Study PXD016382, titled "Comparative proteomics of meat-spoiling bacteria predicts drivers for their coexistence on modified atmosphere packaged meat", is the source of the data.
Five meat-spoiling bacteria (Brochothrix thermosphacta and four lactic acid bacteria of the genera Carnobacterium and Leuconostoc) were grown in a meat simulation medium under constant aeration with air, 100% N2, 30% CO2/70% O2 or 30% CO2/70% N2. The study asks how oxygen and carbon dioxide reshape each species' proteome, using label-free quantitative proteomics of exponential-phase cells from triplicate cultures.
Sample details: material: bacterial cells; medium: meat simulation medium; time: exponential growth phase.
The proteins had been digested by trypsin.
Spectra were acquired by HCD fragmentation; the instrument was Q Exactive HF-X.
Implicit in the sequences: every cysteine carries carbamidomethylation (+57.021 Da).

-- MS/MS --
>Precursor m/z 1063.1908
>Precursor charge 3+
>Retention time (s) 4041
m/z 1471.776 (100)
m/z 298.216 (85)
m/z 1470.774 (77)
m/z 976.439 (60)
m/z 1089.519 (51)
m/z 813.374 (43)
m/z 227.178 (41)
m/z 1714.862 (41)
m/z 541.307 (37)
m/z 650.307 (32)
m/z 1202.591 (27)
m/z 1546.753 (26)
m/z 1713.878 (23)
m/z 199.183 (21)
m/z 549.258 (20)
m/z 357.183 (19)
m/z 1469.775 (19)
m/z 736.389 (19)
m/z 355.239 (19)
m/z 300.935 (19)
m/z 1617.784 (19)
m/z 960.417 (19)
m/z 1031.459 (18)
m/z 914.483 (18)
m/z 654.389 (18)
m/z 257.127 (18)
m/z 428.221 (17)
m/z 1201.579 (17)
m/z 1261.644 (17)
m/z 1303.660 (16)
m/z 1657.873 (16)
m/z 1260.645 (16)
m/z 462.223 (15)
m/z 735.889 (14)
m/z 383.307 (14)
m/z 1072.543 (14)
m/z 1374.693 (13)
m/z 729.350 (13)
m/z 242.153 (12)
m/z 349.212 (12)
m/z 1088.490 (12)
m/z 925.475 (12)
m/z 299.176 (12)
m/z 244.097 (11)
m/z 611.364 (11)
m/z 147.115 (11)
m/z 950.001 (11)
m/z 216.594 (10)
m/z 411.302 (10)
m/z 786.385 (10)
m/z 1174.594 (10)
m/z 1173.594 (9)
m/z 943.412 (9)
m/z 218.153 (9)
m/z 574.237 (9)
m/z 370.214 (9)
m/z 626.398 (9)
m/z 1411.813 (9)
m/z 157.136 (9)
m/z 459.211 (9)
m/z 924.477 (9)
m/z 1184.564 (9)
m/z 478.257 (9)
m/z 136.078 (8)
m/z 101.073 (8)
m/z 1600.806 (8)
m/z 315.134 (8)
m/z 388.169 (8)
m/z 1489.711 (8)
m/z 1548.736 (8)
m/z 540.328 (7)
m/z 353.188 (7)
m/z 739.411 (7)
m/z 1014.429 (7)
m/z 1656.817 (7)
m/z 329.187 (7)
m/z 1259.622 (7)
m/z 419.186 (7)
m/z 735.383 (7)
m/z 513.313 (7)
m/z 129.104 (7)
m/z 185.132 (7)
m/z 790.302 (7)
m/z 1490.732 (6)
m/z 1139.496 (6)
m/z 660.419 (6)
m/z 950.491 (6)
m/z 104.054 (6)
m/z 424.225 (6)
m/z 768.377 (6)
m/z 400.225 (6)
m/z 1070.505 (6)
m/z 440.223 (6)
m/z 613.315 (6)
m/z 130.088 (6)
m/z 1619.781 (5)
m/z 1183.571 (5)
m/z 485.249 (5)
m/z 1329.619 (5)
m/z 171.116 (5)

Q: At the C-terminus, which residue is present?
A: Lysine (K)

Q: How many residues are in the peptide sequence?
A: Residue count: 31.

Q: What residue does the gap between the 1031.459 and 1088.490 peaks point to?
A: The observed gap, 57.031, agrees with the residue mass of glycine (G), 57.021.

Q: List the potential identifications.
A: AAMNADTDGLAGIQQLAGDATLLYYTSDEAK
Probability: 0.99

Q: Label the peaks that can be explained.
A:
101.073 imm Q
104.054 imm M
129.104 y1-H2O+
130.088 y1-NH3+
136.078 imm Y
147.115 y1+
218.153 y2+
242.153 internal GLA
244.097 internal AGD
299.176 internal GIQ
315.134 internal AGDA
329.187 y3-H2O+
355.239 internal LAGI
357.183 internal DGLA
370.214 internal IQQ
388.169 b4+
440.223 internal LYY
459.211 b5+
462.223 y4+
549.258 y5+
574.237 b6+
650.307 y6+
790.302 b8+
813.374 y7+
943.412 b10-NH3+
960.417 b10+
976.439 y8+
1014.429 b11-NH3+
1031.459 b11+
1088.490 b12+
1089.519 y9+
1183.571 b13-H2O+
1201.579 b13+
1202.591 y10+
1303.660 y11+
1329.619 b14+
1374.693 y12+
1489.711 y13+
1546.753 y14+
1617.784 y15+
Probable second peptide in the scan: LIAIGGEPLSTFGEFLETTK, 2+, precursor 1062.08. Ions: b2+ 227.178, b3+ 298.216, y3+ 349.212, b4+ 411.302, y4+ 478.257, b7+ 654.389, y8+ 924.477, y13+ 1469.775